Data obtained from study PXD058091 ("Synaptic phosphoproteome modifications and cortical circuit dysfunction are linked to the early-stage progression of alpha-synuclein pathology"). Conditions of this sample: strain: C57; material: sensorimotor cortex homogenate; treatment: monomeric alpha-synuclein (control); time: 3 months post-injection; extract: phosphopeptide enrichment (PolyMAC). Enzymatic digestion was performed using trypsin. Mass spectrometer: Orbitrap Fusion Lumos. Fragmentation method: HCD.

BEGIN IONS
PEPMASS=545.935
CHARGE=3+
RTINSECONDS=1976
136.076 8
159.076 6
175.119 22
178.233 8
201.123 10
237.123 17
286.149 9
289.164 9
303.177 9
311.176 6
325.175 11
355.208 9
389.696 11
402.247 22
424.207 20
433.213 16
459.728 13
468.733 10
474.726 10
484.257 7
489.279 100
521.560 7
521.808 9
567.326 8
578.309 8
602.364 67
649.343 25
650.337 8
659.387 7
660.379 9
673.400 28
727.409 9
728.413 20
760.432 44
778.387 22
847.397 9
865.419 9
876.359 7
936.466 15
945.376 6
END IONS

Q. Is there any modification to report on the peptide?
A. Yes, this peptide carries phosphorylation on S6.

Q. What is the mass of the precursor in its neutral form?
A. The expression (m/z − 1.00728) × 3 evaluates to 1634.783 Da.

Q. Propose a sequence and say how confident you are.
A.
1. TPRPGS(+79.97)AESALSVQR - probable, 85%
2. T(+79.97)PRPGSAESALSVQR - unlikely, 10%
The site of the modification is ambiguous.

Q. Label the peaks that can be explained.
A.
ion	m/z
y1	175.12
y2	303.18
y3	402.25
y4	489.28
y5	602.36
y6	673.40
y7	760.43
b3	355.21
b8	876.36
y2-17	286.15
b6-98	578.31
b7-98	649.34
b7-98^2	325.18
b8-98	778.39
b8-98^2	389.70
b9-98	865.42
b9-18	945.38
b9-98^2	433.21
b10-98^2	468.73
internal-SA	159.08
internal-LS	201.12

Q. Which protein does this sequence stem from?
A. Palmitoyltransferase ZDHHC8 (Zdhhc8, Q5Y5T5), residues 330 to 344.

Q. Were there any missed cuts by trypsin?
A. The peptide contains none.

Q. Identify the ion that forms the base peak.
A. For m/z 489.279, the assignment is y4: the last 4 residues (SVQR), charge 1+.